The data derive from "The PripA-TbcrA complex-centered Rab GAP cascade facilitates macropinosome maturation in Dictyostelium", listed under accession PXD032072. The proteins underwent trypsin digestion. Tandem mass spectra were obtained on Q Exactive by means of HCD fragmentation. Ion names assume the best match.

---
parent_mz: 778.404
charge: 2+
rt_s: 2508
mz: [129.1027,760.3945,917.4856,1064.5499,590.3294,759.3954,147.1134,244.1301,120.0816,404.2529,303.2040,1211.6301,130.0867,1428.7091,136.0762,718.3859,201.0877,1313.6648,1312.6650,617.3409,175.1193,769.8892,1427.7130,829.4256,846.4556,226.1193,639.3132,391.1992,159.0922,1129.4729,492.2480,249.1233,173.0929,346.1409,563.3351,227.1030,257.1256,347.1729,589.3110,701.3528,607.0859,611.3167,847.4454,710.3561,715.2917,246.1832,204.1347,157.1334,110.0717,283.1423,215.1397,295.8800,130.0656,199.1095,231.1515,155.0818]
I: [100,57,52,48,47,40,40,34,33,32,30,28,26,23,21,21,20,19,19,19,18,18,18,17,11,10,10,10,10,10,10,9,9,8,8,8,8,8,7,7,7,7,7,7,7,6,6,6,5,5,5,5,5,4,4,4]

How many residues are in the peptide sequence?
13 residues.

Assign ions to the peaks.
mz,ion
120.08,F immonium
129.10,y1-H2O
130.09,y1-NH3
147.11,y1
159.09,W immonium
226.12,b2-H2O
227.10,b2-NH3
244.13,b2
246.18,y2
249.12,int. TF
257.13,int. QQ
303.20,y3
347.17,int. FAQ
404.25,y4
492.25,b4
590.33,y5
639.31,b5
701.35,y6-NH3
710.36,b6
718.39,y6
769.89,precursor-NH3^2
829.43,y7-NH3
846.46,y7
917.49,y8
1064.55,y9
1211.63,y10
1312.67,y11
1313.66,y11+i
1427.71,y12
1428.71,y12+i

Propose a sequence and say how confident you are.
1. KDTFFAQQWTGVK (secure)